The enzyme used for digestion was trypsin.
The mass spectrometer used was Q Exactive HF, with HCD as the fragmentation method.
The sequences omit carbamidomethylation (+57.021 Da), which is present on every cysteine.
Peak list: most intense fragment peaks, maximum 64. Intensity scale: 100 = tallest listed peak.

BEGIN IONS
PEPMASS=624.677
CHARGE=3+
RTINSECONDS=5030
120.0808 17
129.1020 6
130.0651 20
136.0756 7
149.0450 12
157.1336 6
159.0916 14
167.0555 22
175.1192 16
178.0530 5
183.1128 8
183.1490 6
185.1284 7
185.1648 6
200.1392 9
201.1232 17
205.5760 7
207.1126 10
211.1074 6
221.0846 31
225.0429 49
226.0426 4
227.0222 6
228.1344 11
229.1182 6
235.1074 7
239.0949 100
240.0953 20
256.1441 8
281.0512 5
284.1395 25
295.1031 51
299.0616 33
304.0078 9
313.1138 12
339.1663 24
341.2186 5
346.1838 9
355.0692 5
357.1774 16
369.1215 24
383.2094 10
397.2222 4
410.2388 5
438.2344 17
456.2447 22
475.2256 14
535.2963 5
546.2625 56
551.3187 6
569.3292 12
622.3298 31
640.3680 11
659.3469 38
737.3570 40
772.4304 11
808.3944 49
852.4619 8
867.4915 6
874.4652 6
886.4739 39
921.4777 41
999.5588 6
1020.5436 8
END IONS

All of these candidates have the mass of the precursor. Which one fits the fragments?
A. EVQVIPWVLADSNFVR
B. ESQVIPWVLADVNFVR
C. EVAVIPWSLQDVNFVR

Chosen: A (EVQVIPWVLADSNFVR). Ion types: b and y; matched: 12 for A, 2 for B and 3 for C.

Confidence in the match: very strong
Ions assigned: 808.3944 [y7] | 921.4777 [y8] | 737.3570 [y6] | 622.3298 [y5] | 339.1663 [b3-H2O] | 456.2447 [b4] | 201.1232 [a2] | 120.0808 [Imm-F] | 438.2344 [b4-H2O] | 175.1192 [y1] | 357.1774 [b3] | 159.0916 [Imm-W] | 569.3292 [b5] | 383.2094 [internal PWV] | 1020.5436 [y9] | 852.4619 [b7] | 229.1182 [b2] | 551.3187 [b5-H2O] | 211.1074 [b2-H2O] | 535.2963 [y4] | 341.2186 [internal QVI] | 397.2222 [internal IPW]